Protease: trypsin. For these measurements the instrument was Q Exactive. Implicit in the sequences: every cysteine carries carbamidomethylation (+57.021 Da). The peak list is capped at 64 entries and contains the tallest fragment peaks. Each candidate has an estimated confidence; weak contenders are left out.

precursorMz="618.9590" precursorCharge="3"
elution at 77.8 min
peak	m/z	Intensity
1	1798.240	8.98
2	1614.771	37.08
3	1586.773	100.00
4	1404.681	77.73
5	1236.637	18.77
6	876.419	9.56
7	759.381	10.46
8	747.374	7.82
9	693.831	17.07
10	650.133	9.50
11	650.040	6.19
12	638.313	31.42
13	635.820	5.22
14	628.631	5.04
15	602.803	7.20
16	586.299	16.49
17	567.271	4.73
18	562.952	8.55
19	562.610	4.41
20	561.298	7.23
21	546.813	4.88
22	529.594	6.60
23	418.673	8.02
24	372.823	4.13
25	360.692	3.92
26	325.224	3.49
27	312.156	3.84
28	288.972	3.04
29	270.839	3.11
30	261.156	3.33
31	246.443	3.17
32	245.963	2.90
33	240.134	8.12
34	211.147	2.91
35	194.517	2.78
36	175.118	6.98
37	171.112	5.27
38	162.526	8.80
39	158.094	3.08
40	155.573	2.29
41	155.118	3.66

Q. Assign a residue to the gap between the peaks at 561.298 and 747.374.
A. gap=186.076; residue=tryptophan (W); residue mass=186.079

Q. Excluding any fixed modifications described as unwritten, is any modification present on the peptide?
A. Yes, report phosphorylation on S3.

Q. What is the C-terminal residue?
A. R (arginine).

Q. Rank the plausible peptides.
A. {"AVS(+79.97)IEAAEKEWEEKR": "very high"}

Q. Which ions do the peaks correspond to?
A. 175.12 = y1, 561.30 = y4, 747.37 = y5, 876.42 = y6, 602.80 = y9++, 638.31 = y10++, 1404.68 = y11, 759.38 = y12++, 171.11 = b2, 158.09 = y1-NH3, 693.83 = y11-H2O++, 1586.77 = y13-H3PO4, 240.13 = b3-H3PO4, 586.30 = p-H3PO4+++

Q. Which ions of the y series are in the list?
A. y1, y4, y5, y6, y9, y10, y11 and y12.

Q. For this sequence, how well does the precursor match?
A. Using the theoretical m/z of 618.9593, one obtains an error of -0.5 ppm.

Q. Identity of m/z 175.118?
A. The peak at m/z 175.118 is the ion y1, which here means the last residue (R), charge 1+.